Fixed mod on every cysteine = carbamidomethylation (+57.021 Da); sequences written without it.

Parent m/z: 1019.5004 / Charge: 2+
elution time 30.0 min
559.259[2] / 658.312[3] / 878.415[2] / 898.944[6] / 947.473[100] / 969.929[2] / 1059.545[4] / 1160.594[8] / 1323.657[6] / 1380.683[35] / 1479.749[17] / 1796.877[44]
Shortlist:
1. GSPPGYVGYTEGGQLTEAVR	fairly confident
PTMs: none; Formula: C89H136N24O31; Calculated monoisotopic mass: 2036.9803 Da; Mass error: +2.9 ppm; Share of listed intensity explained: 99%; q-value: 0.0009; Precursor neutral mass: 2036.986 Da; Peptide ends: one end was not made by the enzyme; Residues whose order the peaks leave open: G1-S2, P4-Y6, E11-R20
Annotated peaks: 1059.545 -> y10, 1160.594 -> y11, 1323.657 -> y12, 1380.683 -> y13, 1479.749 -> y14, 1796.877 -> y17, 898.944 -> y17++, 947.473 -> y18++, 559.259 -> b6, 658.312 -> b7, 878.415 -> b9

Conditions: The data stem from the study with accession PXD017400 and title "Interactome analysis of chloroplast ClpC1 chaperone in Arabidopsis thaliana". Biological source: Arabidopsis thaliana. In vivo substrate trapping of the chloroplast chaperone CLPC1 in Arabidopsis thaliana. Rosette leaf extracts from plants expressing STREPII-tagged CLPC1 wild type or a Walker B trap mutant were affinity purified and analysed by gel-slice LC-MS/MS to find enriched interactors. Recorded for this sample: material: rosette leaf, StrepTactin affinity eluate. Protein cleavage by trypsin. For these measurements the instrument was Q Exactive.